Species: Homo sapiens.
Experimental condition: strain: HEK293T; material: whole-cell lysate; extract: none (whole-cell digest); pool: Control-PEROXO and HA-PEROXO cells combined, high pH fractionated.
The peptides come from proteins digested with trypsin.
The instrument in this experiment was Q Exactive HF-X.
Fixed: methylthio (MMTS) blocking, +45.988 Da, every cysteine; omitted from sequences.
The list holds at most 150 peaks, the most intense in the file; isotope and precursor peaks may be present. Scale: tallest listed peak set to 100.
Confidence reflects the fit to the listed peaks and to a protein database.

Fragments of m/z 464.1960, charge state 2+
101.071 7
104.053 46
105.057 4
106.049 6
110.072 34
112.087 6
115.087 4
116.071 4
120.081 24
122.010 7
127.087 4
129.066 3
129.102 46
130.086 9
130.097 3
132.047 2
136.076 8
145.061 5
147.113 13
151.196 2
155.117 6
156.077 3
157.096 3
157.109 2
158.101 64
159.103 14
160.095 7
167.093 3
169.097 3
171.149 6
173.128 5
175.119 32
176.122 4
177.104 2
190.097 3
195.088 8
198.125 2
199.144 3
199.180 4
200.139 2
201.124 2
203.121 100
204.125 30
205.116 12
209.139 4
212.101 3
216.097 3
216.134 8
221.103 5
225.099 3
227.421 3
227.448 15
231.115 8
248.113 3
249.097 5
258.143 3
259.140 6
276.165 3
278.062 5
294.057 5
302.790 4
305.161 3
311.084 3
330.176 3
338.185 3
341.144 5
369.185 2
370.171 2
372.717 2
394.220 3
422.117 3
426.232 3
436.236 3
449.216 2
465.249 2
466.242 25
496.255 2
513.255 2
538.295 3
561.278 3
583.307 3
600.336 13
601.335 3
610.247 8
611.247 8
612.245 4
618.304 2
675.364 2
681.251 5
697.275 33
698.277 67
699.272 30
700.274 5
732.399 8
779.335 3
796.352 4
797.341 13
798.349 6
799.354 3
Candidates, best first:
- MVSGCQTR	95%
Formula: C34H62N12O12S3; Calculated mass: 926.3772 Da; Backbone bonds with an ion: 5 of 7; Taxon: Homo sapiens; Residues whose order the peaks leave open: G4-Q6
Fragment assignments: 101.071 = immonium Q, 104.053 = immonium M, 105.057 = immonium M M+1, 112.087 = immonium R-NH3, 157.109 = y1-H2O, 175.119 = y1, 176.122 = y1 M+1, 203.121 = a2, 204.125 = a2 M+1, 231.115 = b2, 259.140 = y2-NH3, 276.165 = y2, 294.057 = SGC internal, 422.117 = SGCQ internal, 610.247 = y5, 697.275 = y6, 796.352 = y7